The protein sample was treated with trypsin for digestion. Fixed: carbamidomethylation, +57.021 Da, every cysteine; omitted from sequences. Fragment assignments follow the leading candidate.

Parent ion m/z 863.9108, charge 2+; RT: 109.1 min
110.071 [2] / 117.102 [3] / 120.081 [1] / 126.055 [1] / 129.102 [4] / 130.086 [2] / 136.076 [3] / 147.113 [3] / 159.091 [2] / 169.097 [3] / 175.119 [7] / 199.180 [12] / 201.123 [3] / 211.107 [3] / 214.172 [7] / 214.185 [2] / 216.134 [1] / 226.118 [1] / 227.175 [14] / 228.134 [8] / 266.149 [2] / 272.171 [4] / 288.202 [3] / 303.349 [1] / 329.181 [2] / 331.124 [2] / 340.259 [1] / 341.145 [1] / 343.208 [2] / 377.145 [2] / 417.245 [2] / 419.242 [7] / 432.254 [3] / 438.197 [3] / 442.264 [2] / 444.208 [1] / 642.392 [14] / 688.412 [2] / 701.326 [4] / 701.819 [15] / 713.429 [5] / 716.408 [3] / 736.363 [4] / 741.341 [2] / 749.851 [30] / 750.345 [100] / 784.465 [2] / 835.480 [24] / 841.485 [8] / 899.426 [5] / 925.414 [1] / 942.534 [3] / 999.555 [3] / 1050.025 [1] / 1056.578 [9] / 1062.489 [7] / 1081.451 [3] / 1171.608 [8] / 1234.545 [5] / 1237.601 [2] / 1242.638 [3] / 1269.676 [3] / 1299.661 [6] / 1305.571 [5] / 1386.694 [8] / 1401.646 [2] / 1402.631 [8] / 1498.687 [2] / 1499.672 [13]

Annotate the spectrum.
m/z 136.076: imm(Y)
m/z 169.097: internal PA
m/z 175.119: y1
m/z 211.107: b2-NH3
m/z 226.118: internal QP
m/z 228.134: b2
m/z 266.149: internal PPA
m/z 288.202: y2
m/z 341.145: internal PAGN(deam)
m/z 419.242: y3
m/z 438.197: internal PPAGN(deam)
m/z 701.819: y12 2+
m/z 736.363: y6
m/z 741.341: y13-H2O 2+
m/z 750.345: y13 2+
m/z 899.426: y7
m/z 1062.489: y8
m/z 1234.545: y10
m/z 1305.571: y11
m/z 1402.631: y12
m/z 1499.672: y13

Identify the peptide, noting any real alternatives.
{"VQPPAGN(deam)YYTTDMLR": "98%"}

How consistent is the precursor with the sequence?
Expected m/z 863.9089; deviation +2.2 ppm.